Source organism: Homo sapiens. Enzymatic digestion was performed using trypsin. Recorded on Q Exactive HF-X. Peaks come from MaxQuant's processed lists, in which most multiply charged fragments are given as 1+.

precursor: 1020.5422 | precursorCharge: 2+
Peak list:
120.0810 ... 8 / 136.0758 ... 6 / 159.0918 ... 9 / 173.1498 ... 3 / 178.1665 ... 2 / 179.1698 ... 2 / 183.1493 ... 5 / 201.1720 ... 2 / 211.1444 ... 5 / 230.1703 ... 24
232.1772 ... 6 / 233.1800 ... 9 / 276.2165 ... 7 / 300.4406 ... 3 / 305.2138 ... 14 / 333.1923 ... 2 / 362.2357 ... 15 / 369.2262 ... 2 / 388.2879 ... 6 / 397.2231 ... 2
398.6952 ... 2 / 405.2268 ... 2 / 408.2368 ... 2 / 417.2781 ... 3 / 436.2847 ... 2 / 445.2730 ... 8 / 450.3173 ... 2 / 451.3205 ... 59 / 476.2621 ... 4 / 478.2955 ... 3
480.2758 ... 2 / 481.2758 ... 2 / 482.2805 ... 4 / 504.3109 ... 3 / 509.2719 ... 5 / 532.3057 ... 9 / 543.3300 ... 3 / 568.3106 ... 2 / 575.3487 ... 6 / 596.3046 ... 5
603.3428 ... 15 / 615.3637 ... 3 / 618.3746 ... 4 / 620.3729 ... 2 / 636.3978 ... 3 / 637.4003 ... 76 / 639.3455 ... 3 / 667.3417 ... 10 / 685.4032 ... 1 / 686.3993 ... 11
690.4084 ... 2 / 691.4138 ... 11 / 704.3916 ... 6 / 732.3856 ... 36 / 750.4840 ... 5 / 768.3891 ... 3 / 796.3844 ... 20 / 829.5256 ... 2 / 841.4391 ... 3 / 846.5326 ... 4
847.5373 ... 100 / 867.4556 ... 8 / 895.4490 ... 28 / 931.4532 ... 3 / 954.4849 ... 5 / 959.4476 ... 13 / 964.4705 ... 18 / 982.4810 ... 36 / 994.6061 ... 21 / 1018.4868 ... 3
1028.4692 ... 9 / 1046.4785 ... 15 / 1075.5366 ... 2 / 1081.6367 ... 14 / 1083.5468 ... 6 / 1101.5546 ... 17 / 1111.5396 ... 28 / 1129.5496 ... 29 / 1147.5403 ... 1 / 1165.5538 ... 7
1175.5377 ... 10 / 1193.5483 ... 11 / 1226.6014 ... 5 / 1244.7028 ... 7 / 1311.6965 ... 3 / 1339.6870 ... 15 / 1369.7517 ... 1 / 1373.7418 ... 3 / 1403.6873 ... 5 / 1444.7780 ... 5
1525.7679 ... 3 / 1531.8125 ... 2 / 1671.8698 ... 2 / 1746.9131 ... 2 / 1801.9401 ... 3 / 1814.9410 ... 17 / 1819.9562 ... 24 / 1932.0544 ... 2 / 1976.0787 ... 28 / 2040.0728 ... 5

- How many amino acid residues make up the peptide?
  It has 12 residues.

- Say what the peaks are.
    120.0810 F immonium
  136.0758 Y immonium
  159.0918 W immonium
  183.1493 int(PI-CO)
  211.1444 int(PI)
  305.2138 whole tag
  362.2357 b1
  397.2231 int(PIW)
  445.2730 b2-CH4SO
  451.3205 y1
  481.2758 a2
  509.2719 b2
  532.3057 b3-CH4SO
  568.3106 a3
  596.3046 b3
  603.3428 b4-CH4SO
  620.3729 y2-NH3
  637.4003 y2
  639.3455 a4
  667.3417 b4
  732.3856 b5-CH4SO
  750.4840 y3
  768.3891 a5
  796.3844 b5
  829.5256 y4-H2O
  847.5373 y4
  895.4490 b6-CH4SO
  931.4532 a6
  959.4476 b6
  982.4810 b7-CH4SO
  994.6061 y5
  1018.4868 a7
  1028.4692 b7-H2O
  1046.4785 b7
  1081.6367 y6
  1129.5496 b8-CH4SO
  1165.5538 a8
  1175.5377 b8-H2O
  1193.5483 b8
  1226.6014 b9-CH4SO
  1244.7028 y7
  1339.6870 b10-CH4SO
  1373.7418 y8
  1403.6873 b10
  1444.7780 y9
  1525.7679 b11-CH4SO
  1531.8125 y10
  2040.0728 prec

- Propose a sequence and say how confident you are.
  1. [+304.2071]-GM[+15.9949]SAEYSFPIWK[+304.2071] - very strong

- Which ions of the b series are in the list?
  b1, b2, b3, b4, b5, b6, b7, b8 and b10.